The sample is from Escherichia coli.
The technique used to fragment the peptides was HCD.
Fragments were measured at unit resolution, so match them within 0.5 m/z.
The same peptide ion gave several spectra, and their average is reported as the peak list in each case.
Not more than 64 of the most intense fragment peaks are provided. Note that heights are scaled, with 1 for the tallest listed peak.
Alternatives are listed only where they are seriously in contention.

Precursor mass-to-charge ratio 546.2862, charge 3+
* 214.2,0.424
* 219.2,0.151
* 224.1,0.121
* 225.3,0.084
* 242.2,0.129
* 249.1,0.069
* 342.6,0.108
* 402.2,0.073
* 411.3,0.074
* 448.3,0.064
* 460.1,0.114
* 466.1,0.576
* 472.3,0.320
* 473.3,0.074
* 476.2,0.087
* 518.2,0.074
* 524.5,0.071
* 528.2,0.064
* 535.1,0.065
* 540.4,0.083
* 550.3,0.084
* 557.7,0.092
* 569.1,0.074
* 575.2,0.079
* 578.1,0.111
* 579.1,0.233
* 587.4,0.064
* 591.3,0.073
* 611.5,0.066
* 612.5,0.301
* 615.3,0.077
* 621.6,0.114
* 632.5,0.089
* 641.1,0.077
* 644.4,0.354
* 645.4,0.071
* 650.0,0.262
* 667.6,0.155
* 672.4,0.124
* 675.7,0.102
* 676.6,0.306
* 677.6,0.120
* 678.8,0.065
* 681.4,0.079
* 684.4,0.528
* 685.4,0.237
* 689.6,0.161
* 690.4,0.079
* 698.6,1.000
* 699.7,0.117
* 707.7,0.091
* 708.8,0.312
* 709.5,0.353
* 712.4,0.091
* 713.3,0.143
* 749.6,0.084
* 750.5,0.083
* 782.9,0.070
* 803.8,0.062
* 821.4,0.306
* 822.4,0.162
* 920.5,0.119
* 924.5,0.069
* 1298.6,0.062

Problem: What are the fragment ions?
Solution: 214.2 = a2; 224.1 = b2-18; 242.2 = b2; 411.3 = y7(2+); 466.1 = y13(3+); 472.3 = y4; 473.3 = y4 M+1; 540.4 = parent-18(3+); 578.1 = y10(2+); 587.4 = y5; 612.5 = y11-18(2+); 621.6 = y11(2+); 650.0 = y12(2+); 675.7 = b13(2+); 684.4 = y6; 685.4 = y6 M+1; 698.6 = y13(2+); 821.4 = y7; 822.4 = y7 M+1; 920.5 = y8; 1298.6 = y12

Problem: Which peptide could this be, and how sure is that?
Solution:
1. QLPGSSFVHPDSPLR	confident

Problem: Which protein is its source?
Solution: Phosphogluconate dehydratase (edd, P0ADF6), residues 240 to 254.

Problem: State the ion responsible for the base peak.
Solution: m/z 698.6 = y13(2+); the last 13 residues (PGSSFVHPDSPLR), charge 2+.

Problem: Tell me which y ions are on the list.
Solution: y4, y5, y6, y7, y8, y10, y11, y12 and y13.